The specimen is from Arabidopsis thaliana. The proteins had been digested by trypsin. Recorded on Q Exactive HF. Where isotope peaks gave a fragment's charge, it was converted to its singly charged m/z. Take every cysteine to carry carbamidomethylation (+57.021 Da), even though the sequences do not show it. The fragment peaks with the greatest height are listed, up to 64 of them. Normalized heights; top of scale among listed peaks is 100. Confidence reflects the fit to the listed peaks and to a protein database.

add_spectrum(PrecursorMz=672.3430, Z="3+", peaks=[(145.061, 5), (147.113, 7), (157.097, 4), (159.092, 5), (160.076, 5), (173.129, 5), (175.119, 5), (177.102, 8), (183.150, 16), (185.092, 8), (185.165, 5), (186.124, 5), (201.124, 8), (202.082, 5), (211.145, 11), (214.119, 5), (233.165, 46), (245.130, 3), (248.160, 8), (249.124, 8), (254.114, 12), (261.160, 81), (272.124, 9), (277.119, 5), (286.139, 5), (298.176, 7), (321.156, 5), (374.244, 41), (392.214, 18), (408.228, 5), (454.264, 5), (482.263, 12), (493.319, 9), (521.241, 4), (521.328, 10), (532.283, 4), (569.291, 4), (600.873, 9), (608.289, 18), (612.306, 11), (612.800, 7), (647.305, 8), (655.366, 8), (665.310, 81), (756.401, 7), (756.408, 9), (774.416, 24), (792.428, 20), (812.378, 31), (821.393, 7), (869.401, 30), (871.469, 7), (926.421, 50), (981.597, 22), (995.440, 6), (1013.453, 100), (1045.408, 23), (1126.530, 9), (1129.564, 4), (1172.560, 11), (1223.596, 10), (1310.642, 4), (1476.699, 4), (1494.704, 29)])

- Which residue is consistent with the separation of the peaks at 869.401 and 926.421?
  The distance between the peaks is 57.020, which fits the residue mass of glycine (G), 57.021.

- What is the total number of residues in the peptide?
  Peptide length = 20 residues.

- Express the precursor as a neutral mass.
  2014.007 Da = 3 × (m/z − 1.00728).

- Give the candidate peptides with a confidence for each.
  1. LFLFPSSPISGGFGSEGSTK, probability 0.99

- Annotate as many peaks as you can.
  145.06 internal-SG
147.11 y1
157.10 internal-PS-CO
173.13 internal-IS-CO
183.15 internal-PI-CO
185.09 internal-PS
201.12 internal-IS
202.08 internal-SGG
211.15 internal-PI
233.17 a2
245.13 internal-FP
248.16 y2
254.11 internal-PSS-H2O
261.16 b2
272.12 internal-PSS
298.18 internal-SPI
374.24 b3
392.21 y4
408.23 internal-FLF
482.26 internal-PSSPI
569.29 internal-PSSPIS
608.29 y6
647.31 y7-H2O
665.31 y7
774.42 b7-H2O
792.43 b7
812.38 y8
821.39 y17++
869.40 y9
871.47 b8-H2O
926.42 y10
995.44 y11-H2O
1013.45 y11
1126.53 y12
1223.60 y13
1476.70 y16-H2O
1494.70 y16